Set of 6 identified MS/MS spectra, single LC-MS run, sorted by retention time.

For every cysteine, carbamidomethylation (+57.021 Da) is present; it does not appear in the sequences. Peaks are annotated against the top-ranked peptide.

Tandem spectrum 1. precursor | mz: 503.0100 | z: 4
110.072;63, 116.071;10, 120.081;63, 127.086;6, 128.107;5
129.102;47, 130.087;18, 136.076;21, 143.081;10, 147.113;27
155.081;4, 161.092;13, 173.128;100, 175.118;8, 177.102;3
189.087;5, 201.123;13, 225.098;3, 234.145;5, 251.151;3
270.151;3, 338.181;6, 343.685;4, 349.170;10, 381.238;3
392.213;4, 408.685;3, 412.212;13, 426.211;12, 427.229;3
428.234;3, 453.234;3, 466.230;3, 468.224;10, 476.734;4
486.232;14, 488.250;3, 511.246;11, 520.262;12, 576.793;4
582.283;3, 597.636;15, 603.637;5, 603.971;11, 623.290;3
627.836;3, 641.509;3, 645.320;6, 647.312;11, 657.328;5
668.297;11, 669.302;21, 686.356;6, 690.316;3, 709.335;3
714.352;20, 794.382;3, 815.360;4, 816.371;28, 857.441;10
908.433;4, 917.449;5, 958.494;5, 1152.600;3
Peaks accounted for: {"y(1) +K": 147.113, "y(2) +S": 234.145, "y(4) +GT": 392.213, "y(5) +Q": 520.262, "y(6) +H": 657.328, "y(8) +SL": 857.441, "y(9) +T": 958.494, "y(16)+++": 603.637, "b(2) +SL": 201.123, "b(10)": 1152.600, "b(10)++": 576.793, "y(1)-H2O": 129.102, "y(1)-NH3": 130.087, "a(2)": 173.128, "int(TS-CO)": 161.092, "int(TS)": 189.087, "int(LH)": 251.151, "int(SLH)": 338.181, "int(PDRTPF)": 714.352, "Imm-H": 110.072, "Imm-F": 120.081, "y(16)+++ 13C": 603.971}
Call: SLPDRTPFHTSLHQGTSK
Confidence: 90%
Mods: none; Chemical formula: C87H137N27O28; Precursor error: -0.9 ppm
Apparently also in the isolation window: KGPSGYGFNLHSDK [z=3] - y(3) 349.170, b(5) 427.229, y(4) 486.232, b(7) 647.312, b(8) 794.382, y(8) 917.449

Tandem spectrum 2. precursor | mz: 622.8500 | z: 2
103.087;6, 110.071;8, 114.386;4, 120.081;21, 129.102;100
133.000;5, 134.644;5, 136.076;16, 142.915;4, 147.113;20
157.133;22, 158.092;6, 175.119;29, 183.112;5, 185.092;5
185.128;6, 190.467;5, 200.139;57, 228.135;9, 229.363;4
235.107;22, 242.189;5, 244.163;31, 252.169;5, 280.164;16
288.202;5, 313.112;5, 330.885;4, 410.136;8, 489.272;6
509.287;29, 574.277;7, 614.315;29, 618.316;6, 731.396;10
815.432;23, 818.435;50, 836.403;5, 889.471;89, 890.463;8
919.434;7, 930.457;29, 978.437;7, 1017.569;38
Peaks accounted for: {"y(1) +R": 175.119, "y(2) +L": 288.202, "y(4) +NS": 489.272, "y(5) +E": 618.316, "y(6) +L": 731.396, "y(7) +S": 818.435, "y(8) +A": 889.471, "y(9) +K": 1017.569, "y(9)++": 509.287, "b(2) +NL": 228.135, "y(1)-NH3": 158.092, "a(2)": 200.139}
Call: NLKASLENSLR
Confidence: 99%
Mods: none; Chemical formula: C52H93N17O18; Precursor error: -2.4 ppm

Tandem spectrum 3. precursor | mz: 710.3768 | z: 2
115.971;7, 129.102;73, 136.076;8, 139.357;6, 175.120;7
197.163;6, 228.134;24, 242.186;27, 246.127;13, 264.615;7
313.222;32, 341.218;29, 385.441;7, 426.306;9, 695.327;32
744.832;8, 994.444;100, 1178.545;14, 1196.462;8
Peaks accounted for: {"y(1) +R": 175.120, "y(6)": 695.327, "y(9) +PSD": 994.444, "b(2) +LK": 242.186, "b(3) +A": 313.222, "b(4) +I": 426.306}
Call: LKAIPSDGNFAMR
Confidence: 90%
Mods: none; Chemical formula: C62H102N18O18S; Precursor error: +3.5 ppm

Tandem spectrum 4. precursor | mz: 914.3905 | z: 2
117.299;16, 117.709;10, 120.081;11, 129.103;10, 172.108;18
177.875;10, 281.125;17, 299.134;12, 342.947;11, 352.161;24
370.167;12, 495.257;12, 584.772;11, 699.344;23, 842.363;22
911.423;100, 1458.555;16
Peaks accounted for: {"y(4)": 495.257, "y(6) +GF": 699.344, "y(8) +PD": 911.423, "y(18)++": 842.363, "b(4)": 299.134, "b(5) +A": 370.167, "y(1)-H2O": 129.103, "b(4)-H2O": 281.125, "b(5)-H2O": 352.161, "Imm-F": 120.081}
Call: SGPGASGGSSGDPDGFFNSK
Confidence: 90%
Mods: none; Chemical formula: C76H110N22O31; Precursor error: -2.3 ppm

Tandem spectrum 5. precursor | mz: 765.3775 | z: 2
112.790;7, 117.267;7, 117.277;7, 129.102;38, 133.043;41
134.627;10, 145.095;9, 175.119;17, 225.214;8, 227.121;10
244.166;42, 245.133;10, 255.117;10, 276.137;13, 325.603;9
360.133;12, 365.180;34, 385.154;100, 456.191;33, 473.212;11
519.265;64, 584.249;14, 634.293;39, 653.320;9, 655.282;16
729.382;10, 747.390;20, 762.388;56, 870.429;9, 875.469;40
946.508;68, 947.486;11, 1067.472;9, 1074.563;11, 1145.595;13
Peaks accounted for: {"y(1) +R": 175.119, "y(4) +GWT": 519.265, "y(5) +D": 634.293, "y(6) +K": 762.388, "y(7) +L": 875.469, "y(8) +A": 946.508, "y(9) +Q": 1074.563, "y(10) +A": 1145.595, "y(11)++ +C": 653.320, "b(3) +(pyro)-QLC": 385.154, "b(4) +A": 456.191, "b(5) +Q": 584.249, "b(6) +A": 655.282, "int(CAQ)": 360.133, "Imm-C(cam)": 133.043}
Call: (pyro)-QLCAQALKDGWTR
Confidence: 99%
Mods: cyclisation to pyroglutamate on the N-terminus; Chemical formula: C66H104N20O20S; Precursor error: -3.4 ppm

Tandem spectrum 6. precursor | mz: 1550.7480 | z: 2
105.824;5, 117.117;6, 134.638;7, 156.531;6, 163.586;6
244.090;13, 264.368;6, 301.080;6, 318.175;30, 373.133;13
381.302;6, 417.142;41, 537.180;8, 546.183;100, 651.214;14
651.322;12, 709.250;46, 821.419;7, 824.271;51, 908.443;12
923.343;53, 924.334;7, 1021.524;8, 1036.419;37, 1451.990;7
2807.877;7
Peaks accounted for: {"y(3) +NGK": 318.175, "y(6) +M(ox)SV": 651.322, "y(8) +GI": 821.419, "y(9) +S": 908.443, "y(10) +L": 1021.524, "b(3) +(ac)-MNE": 417.142, "b(4) +E": 546.183, "b(5) +Y": 709.250, "b(6) +D": 824.271, "b(7) +V": 923.343, "b(8) +I": 1036.419, "int(NE)": 244.090, "int(NEE)": 373.133, "int(EEYD)": 537.180}
Call: (ac)-MNEEYDVIVLGTGLTECILSGIM(ox)SVNGK
Confidence: 90%
Mods: acetylation on the N-terminus and oxidation on M23; Chemical formula: C132H218N32O47S3; Precursor error: +0.0 ppm

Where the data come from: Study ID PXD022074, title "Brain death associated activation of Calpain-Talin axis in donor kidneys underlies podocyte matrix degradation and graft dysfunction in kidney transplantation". Organism(s): Homo sapiens. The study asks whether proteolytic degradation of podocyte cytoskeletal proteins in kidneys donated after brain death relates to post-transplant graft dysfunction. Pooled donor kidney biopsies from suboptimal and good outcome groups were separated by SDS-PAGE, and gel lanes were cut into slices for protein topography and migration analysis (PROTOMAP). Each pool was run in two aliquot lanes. Sample conditions: run type: fraction series; material: kidney cortex biopsy, pooled; fraction: gel slice 14. Protein cleavage by trypsin. For these measurements the instrument was Q Exactive HF.